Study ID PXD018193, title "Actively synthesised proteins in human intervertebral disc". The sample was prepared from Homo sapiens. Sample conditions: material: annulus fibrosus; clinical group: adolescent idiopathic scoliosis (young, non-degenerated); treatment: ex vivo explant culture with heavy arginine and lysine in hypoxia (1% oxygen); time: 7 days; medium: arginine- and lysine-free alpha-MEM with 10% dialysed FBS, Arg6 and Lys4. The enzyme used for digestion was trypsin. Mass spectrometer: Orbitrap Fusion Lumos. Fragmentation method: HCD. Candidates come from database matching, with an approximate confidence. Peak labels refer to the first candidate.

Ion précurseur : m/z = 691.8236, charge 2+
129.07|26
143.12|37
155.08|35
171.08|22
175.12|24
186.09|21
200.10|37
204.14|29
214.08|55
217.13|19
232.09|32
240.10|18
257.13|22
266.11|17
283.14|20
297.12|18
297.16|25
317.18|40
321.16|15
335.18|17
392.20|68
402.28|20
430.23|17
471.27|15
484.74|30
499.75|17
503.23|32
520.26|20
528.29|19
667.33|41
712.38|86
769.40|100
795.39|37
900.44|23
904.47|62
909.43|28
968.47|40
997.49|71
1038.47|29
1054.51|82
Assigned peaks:
| m/z | ion |
|---|---|
| 204.14 | y1 +K[+57.0215] |
| 335.18 | y2 +M |
| 392.20 | y3 +G |
| 520.26 | y4 +Q |
| 667.33 | y5 +F |
| 795.39 | y7 +GA |
| 909.43 | y8 +N |
| 1038.47 | y9 +E |
| 232.09 | b3 +SSG |
| 503.23 | y4-17 |
| 214.08 | b3-18 |
Candidate: SSGIENGAFQGMK[+57.0215] (0.50); SSGIENGAFQGM[+57.0215]K (0.25)
Neutral mass: 1381.633 Da